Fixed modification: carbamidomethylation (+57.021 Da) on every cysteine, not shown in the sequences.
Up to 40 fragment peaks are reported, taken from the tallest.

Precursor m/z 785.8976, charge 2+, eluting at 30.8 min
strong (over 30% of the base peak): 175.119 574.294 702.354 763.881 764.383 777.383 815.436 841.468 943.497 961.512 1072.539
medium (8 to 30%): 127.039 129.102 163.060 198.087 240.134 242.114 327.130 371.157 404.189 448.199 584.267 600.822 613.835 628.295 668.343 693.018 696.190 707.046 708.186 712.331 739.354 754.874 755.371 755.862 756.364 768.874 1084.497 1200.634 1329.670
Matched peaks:
* 175.119 = y1+ +R
* 404.189 = y3+ +ND
* 574.294 = y5+ +GL
* 702.354 = y6+ +Q
* 815.436 = y7+ +L
* 943.497 = y8+ +Q
* 1072.539 = y9+ +E
* 1200.634 = y10+ +K
* 600.822 = y10++
* 1329.670 = y11+ +E
* 242.114 = b2+ +[Delta:H(2)C(2)]-TN
* 371.157 = b3+ +E
* 628.295 = b5+ +KE
* 777.383 = precursor-NH3++
Proposed sequence: [Delta:H(2)C(2)]-TNEKEQLQGLNDR - 85%
Modified residues: an acetaldehyde adduct on the N-terminus; Calculated monoisotopic mass: 1569.7747 Da; Explained intensity: 44%; Cleavages seen: 9 of 12; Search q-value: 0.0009; Neutral mass: 1569.781 Da; Order taken from the database: T1-N2, G9-L10, N11-D12

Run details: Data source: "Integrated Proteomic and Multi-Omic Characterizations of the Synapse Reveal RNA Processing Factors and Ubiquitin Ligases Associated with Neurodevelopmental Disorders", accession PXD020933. Species in the dataset: Homo sapiens and Mus musculus. Conditions of this sample: strain: hiPSC-derived induced neurons; material: induced neurons; time: 3 weeks; extract: postsynaptic density fraction. Proteins were cut into peptides with trypsin. Acquisition details: instrument Q Exactive, fragmentation HCD.